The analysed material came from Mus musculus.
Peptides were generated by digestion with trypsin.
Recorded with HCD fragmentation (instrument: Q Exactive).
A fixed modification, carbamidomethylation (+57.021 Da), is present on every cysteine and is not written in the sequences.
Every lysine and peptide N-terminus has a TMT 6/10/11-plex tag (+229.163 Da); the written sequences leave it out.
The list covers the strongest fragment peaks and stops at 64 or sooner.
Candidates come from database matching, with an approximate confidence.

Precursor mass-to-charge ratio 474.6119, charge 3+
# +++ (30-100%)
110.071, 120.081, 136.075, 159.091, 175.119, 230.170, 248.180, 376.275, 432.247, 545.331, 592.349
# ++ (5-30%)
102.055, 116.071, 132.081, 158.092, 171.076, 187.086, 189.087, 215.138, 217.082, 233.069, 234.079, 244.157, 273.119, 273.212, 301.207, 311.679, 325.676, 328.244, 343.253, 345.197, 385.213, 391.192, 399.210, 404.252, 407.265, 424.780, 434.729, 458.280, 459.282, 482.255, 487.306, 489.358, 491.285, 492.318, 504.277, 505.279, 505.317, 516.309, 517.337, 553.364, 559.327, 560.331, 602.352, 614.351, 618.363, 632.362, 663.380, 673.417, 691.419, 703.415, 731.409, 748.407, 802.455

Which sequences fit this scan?
  AMLWVSEK | secure

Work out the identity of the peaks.
y1 (376.275) | y2 (505.317) | y3 (592.349) | y4 (691.419) | b1 (301.207) | b2 (432.247) | b3 (545.331) | b4 (731.409) | y2-H2O (487.306) | y2-H2O++ (244.157) | a1 (273.212) | a2 (404.252) | a3 (517.337) | a4 (703.415) | internal SE-CO (189.087) | internal SE (217.082) | E immonium (102.055) | W immonium (159.091) | whole tag (230.170)

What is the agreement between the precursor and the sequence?
That is an error of -1.1 ppm, since the calculated m/z is 474.6124.

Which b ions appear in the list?
b1, b2, b3 and b4.

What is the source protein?
ATP-dependent 6-phosphofructokinase, liver type (Pfkl, P12382), residues 682 to 689.